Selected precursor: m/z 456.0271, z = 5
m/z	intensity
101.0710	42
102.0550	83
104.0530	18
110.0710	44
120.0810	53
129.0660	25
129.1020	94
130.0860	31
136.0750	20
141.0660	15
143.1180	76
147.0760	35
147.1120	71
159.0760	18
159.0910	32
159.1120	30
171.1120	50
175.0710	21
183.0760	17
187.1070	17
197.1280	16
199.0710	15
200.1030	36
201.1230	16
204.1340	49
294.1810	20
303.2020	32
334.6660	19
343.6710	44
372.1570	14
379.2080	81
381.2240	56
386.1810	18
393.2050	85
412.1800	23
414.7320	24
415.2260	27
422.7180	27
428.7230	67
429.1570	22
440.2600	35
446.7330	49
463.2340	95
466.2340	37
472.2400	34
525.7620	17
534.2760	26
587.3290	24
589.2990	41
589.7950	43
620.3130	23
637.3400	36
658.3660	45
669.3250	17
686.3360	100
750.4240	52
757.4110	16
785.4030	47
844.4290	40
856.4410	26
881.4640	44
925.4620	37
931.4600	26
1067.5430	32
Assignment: RHTFSGVASVESSSGEAFHVGK [99%]
Elemental formula: C98H150N30O33
Monoisotopic mass: 2275.0982 Da
Mass error: +0.4 ppm
Cleavages seen: 12 of 21
From protein: Alpha-2-HS-glycoprotein (AHSG, P12763)
Position in protein: 312-333
Organism: Bos taurus
Stretches of unproven order: R1-G6, V10-S13, G15-E16
Ions assigned:
- 102.0550: immonium E
- 110.0710: immonium H
- 120.0810: immonium F
- 129.1020: y1-H2O+
- 130.0860: y1-NH3+
- 141.0660: AS-H2O internal
- 143.1180: VA-CO internal
- 147.0760: SS-CO internal
- 147.1120: y1+
- 159.0760: AS internal
- 171.1120: VA internal
- 175.0710: SS internal
- 187.1070: y2-NH3+
- 204.1340: y2+
- 303.2020: y3+
- 334.6660: b6-H2O++
- 343.6710: b6++
- 386.1810: HTF internal
- 393.2050: b7++
- 422.7180: y8++
- 428.7230: b8++
- 440.2600: y4+
- 463.2340: b9-H2O++
- 466.2340: y9++
- 472.2400: b9++
- 587.3290: y5+
- 658.3660: y6+
- 686.3360: b6+
- 757.4110: a7+
- 785.4030: b7+
- 844.4290: y8+
- 856.4410: b8+
- 925.4620: b9-H2O+
- 931.4600: y9+

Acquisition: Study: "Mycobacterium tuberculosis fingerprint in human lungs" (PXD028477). The study covers Homo sapiens and Mycobacterium tuberculosis H37Rv. Experimental condition: material: exhaled breath condensate; extract: total protein, trypsin digest. Protease for the digest: trypsin. For these measurements the instrument was Q Exactive HF-X.